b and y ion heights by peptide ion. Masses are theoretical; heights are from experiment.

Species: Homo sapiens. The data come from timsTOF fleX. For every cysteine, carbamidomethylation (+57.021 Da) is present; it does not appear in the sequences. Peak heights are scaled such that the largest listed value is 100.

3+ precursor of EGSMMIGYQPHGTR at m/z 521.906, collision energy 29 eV
695.300 100 b13++
858.422 30 y7+
869.353 15 b8+
915.443 58 y8+
1028.527 9 y9+

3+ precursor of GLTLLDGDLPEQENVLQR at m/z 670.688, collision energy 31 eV
785.404 49 b8+
813.410 67 y14++
869.952 95 y15++
886.474 24 y7+
898.488 17 b9+
1015.517 83 y8+
1112.569 33 y9+
1124.583 100 b11+

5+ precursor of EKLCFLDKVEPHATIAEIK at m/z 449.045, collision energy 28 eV
791.412 86 b6+
882.504 17 y8+
906.439 100 b7+
979.557 72 y9+
992.532 51 y17++

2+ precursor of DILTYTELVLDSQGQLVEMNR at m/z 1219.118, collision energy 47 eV
761.397 12 y6+
889.456 12 y7+
946.477 92 y8+
949.488 83 b8+
1048.556 100 b9+
1074.536 71 y9+
1161.568 25 y10+
1161.640 24 b10+
1276.667 28 b11+

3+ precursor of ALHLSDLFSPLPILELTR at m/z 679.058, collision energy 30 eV
841.514 100 y7+
897.483 92 b8+
954.598 90 y8+
984.515 54 b9+
1051.651 85 y9+
1194.652 87 b11+

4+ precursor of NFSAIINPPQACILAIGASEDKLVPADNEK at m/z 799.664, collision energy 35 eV
673.315 62 y6+
760.399 33 b7+
885.468 94 y8+
942.010 76 y18++
1013.563 65 y9+
1022.025 100 y19++
1057.544 62 y20++
1121.573 75 y21++
1170.099 85 y22++

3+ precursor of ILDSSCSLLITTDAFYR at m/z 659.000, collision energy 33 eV
516.266 58 b5+
650.351 53 y11++
817.398 25 y14++
873.410 100 y7+
876.413 50 b8+
931.454 62 y16++
986.494 69 y8+
989.497 73 b9+
1099.578 45 y9+

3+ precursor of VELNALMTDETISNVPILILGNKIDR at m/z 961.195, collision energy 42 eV
776.464 20 y14++
833.007 25 y15++
872.455 39 b8+
883.530 20 y16++
928.557 20 y8+
948.052 11 y17++
987.482 31 b9+
1005.565 100 y18++
1041.641 6 y9+
1056.089 72 y19++
1121.609 62 y20++
1296.719 14 b24++

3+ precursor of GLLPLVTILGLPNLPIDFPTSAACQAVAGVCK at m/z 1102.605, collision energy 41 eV
832.435 54 y8+
841.387 90 y16++
920.618 92 b9+
946.456 100 y18++
977.639 98 b10+
992.465 92 y9+
1002.998 90 y19++
1063.502 88 y10+
1090.723 75 b11+
1108.546 50 y21++
1134.539 50 y11+
1165.088 48 y22++

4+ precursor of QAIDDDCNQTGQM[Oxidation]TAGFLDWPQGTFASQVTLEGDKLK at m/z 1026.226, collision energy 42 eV
903.515 27 y8+
909.983 100 y17++
1002.583 29 y9+
1003.023 40 y18++
1060.400 91 b9+
1060.537 68 y19++
1117.079 23 y20++
1130.642 12 y10+
1161.448 88 b10+
1219.124 84 y22++

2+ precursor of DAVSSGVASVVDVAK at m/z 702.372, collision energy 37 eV
517.225 15 b6+
687.331 4 b8+
717.414 16 y7+
788.451 14 y8+
873.431 9 b10+
887.520 14 y9+
944.541 76 y10+
972.500 18 b11+
1031.573 100 y11+
1087.527 3 b12+
1118.605 52 y12+
1217.674 17 y13+

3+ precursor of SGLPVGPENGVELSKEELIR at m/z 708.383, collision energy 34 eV
835.441 67 y15++
884.976 33 y16++
908.447 54 b10+
933.502 100 y17++
987.583 13 y8+
990.044 33 y18++
1116.626 29 y9+

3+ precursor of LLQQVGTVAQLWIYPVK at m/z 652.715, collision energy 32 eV
805.461 44 y6+
839.499 23 b8+
910.536 19 b9+
918.545 18 y7+
1038.594 100 b10+
1046.603 100 y8+
1117.641 44 y9+